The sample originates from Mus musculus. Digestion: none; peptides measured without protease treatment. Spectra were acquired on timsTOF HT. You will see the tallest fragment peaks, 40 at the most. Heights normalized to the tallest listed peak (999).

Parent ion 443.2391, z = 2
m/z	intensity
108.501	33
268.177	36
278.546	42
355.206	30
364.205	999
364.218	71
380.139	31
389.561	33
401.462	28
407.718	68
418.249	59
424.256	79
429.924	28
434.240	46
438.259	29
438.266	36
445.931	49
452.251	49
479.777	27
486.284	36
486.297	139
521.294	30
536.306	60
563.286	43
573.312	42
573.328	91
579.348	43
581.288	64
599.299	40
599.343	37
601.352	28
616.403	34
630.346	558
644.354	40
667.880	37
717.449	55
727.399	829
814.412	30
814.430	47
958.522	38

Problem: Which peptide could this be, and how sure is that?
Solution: ASPGSPLEK
ID confidence: 99%

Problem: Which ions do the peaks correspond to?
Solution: y4 486.297, y5 573.328, y6 630.346, y7 727.399, y7(2+) 364.205, y8 814.430, y8(2+) 407.718, prec-18(2+) 434.240, int. PGSPL 452.251

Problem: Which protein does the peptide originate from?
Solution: Hydroxymethylglutaryl-CoA synthase, mitochondrial (Hmgcs2, P54869), residues 429 to 437.